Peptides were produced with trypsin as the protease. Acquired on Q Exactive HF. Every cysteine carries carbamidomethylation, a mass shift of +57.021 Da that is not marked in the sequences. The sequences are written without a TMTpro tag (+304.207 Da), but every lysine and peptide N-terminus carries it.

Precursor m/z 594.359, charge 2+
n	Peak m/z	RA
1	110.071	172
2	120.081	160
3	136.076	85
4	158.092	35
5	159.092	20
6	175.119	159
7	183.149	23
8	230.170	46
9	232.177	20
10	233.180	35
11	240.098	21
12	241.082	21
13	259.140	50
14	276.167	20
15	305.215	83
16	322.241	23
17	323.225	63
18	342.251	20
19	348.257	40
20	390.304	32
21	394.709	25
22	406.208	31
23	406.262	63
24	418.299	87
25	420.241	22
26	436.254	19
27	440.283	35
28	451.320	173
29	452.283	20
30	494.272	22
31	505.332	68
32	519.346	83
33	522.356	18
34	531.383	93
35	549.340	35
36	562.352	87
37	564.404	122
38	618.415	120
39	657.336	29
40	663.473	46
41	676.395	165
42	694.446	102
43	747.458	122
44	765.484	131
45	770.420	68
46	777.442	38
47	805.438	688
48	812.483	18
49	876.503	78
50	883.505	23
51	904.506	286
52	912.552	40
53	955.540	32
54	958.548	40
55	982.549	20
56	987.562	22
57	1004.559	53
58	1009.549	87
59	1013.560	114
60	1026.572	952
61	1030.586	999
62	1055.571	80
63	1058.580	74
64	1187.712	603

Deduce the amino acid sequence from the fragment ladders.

Taking the precursor at m/z 594.359 with its charge of 2+, we get a neutral mass of 1186.703 Da.

y ladder (C-terminus first), start = water + proton (19.018):
y1 175.119: +156.101 = R
y2 276.167: +101.048 = T
y4 494.272: +218.105 = a gap, perhaps A + F
y5 657.336: +163.064 = Y
y6 770.420: +113.084 = L/I
MH+ - last y ion: 417.29 = L/I with the terminal +304.21

The b series goes from the N-terminus, and its starting value is a proton (1.007):
b1 418.299: +417.292 = L/I with the terminal +304.21
b2 531.383: +113.084 = L/I
b3 694.446: +163.063 = Y
b4 765.484: +71.038 = A
b5 912.552: +147.068 = F
End of the b ladder to MH+ - H2O: 257.15 = a gap, perhaps R + T

It matches LLYAFTR, which is 1186.703 Da by calculation. The ladders do not distinguish L from I.

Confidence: near certain, 99%
Peak assignments: {"y1": 175.119, "y2": 276.167, "y4": 494.272, "y5": 657.336, "y6": 770.420, "b1": 418.299, "b2": 531.383, "b3": 694.446, "b4": 765.484, "b5": 912.552, "y1-NH3": 158.092, "y2-NH3": 259.140, "y3-NH3": 406.208, "a1": 390.304, "parent": 1187.712, "immonium F": 120.081, "immonium Y": 136.076, "intact tag": 305.215}